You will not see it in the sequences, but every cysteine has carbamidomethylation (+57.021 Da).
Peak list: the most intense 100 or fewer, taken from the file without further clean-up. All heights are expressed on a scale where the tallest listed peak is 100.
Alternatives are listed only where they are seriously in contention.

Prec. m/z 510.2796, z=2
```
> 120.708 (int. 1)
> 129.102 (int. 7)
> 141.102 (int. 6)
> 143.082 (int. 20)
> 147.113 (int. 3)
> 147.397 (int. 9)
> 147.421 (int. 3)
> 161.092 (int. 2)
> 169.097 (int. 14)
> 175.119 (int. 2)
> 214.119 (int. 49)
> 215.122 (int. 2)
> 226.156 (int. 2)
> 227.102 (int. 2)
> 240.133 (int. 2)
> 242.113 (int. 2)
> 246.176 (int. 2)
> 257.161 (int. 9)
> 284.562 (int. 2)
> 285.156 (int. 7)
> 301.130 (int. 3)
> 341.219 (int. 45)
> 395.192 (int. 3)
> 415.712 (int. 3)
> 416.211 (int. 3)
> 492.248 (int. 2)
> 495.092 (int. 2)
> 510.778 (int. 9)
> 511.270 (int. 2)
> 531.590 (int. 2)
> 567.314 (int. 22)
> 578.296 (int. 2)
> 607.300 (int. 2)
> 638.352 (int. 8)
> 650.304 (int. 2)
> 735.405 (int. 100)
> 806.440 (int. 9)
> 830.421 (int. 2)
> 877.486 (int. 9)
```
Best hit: AAAAPAPEPPK (confidence 99%)
Mods: none; Chemical formula: C46H74N12O14; Calculated monoisotopic mass: 1018.5447 Da; Intensity explained: 85%; Measured neutral mass: 1018.545 Da
Fragment ions:
- 735.405: y7
- 214.119: b3
- 341.219: y3
- 567.314: y5
- 143.082: b2
- 169.097: int. AP
- 877.486: y9
- 257.161: a4
- 806.440: y8
- 638.352: y6
- 285.156: b4
- 129.102: y1-H2O
- 141.102: int. AP-CO
- 147.113: y1
- 395.192: int. PAPE
- 240.133: int. AAP
- 226.156: y2-H2O
- 227.102: int. PE
- 492.248: int. PAPEP
- 215.122: b3 13C

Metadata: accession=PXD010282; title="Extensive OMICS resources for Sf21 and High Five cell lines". Species in the dataset: Spodoptera frugiperda and Trichoplusia ni. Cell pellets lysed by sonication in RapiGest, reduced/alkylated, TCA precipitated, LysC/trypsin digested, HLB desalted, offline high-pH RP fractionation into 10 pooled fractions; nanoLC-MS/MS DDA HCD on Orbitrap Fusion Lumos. Experimental condition: strain: High Five; material: cells; extract: tryptic peptides, high pH reversed-phase prefractionated; method: MaxQuant Andromeda peak list, HCD FTMS. The protease used was trypsin. Multiply charged fragments may be listed at their singly charged m/z, since the data were charge-deconvoluted.